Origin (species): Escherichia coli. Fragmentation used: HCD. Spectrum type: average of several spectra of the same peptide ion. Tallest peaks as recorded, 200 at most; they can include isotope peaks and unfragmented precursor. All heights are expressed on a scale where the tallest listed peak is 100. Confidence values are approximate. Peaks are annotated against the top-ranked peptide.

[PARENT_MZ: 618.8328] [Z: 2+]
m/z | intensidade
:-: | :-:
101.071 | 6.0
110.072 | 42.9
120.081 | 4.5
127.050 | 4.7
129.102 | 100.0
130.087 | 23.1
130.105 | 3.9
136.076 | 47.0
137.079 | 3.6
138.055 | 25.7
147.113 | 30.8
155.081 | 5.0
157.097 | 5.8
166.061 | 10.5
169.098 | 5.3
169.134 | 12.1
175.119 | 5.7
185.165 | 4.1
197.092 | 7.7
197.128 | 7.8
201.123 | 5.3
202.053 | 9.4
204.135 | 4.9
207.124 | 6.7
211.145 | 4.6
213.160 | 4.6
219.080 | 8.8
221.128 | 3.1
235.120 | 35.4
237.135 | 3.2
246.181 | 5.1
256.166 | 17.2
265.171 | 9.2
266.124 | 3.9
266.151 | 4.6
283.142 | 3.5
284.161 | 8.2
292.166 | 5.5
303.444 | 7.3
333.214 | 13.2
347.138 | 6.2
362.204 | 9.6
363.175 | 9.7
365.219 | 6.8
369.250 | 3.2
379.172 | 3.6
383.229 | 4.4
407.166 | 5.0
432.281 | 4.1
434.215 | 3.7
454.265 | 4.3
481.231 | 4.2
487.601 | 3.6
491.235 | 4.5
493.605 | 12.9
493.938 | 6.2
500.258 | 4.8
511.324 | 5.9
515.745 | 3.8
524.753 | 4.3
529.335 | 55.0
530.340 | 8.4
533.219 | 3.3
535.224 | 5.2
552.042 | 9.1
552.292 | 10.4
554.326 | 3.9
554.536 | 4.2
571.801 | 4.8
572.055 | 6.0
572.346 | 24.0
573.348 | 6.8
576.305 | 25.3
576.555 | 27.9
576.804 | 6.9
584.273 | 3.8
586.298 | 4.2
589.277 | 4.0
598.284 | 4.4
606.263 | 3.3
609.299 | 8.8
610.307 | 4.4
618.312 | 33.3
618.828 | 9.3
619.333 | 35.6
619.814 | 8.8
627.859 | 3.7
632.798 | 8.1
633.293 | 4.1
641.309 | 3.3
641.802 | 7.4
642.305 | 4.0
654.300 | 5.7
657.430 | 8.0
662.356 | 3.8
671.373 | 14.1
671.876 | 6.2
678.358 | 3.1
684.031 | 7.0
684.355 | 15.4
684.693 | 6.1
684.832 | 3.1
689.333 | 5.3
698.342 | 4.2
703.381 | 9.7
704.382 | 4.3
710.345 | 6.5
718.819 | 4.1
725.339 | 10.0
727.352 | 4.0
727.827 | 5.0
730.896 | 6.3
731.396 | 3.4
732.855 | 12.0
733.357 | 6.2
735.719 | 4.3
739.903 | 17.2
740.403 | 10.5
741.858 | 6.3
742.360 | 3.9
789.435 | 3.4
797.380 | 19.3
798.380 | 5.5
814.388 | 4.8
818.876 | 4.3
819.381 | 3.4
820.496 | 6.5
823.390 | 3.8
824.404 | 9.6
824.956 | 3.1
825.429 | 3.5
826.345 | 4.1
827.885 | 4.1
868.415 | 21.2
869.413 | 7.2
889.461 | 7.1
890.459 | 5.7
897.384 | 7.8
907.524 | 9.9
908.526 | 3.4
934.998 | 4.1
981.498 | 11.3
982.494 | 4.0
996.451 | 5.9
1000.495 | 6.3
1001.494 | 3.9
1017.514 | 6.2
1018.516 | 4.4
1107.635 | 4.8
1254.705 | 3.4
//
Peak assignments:
mz,ion
175.119,y1 +R
609.299,y5
710.345,y6 +T
797.380,y7 +S
868.415,y8 +A
981.498,y9 +L
157.097,b2 +GV
256.166,b3 +V
369.250,b4 +L
129.102,a2
618.828,parent^2
120.081,immonium F
130.105,a2 13C
610.307,y5 13C
798.380,y7 13C
869.413,y8 13C
982.494,y9 13C
Ranked matches:
1. GVVLASTGETFR 99%
Modified residues: none | Cleavages seen: 7 of 11